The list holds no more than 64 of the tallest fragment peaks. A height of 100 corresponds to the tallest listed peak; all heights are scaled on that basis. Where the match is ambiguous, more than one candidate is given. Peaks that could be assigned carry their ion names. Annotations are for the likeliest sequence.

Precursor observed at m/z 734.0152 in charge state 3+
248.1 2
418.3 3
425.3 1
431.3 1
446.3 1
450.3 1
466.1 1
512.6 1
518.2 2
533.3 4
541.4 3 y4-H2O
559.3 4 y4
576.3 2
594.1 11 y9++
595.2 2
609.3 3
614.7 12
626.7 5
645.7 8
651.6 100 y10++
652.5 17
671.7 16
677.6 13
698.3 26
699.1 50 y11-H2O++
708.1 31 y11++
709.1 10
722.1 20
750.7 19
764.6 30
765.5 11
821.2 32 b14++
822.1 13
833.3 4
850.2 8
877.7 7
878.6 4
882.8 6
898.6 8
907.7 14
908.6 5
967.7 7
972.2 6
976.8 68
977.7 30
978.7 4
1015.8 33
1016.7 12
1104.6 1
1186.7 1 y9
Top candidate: AQMENPDLDLEEQQRIDR (probable)
Modifications: none
Precursor error: +0.5 ppm
Matched intensity: 34%
Bonds covered: 4 of 17
Species: Homo sapiens
Order not fixed by the main ion series: A1-D7, L10-Q14, R15-R18

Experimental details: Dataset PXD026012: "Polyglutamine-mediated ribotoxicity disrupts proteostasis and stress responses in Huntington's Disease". The study covers Homo sapiens and Mus musculus. The study asks how polyglutamine-expanded huntingtin disrupts translation, leading to ribosome pausing, collisions and eIF5A depletion in Huntington's disease models. Proteomics was done on isolated polysomes, including RNase-digested polysomes, and on detergent-resistant aggregate fractions from HD mouse brain and cultured cells. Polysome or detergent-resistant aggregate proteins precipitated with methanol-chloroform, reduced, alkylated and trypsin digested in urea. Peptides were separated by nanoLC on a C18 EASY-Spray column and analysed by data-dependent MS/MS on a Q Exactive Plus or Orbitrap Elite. Conditions of this sample: method: CID, ion trap MS/MS peak list (MaxQuant). The protein sample was treated with trypsin for digestion. Fragment masses are of low resolution, good to about 0.5 m/z.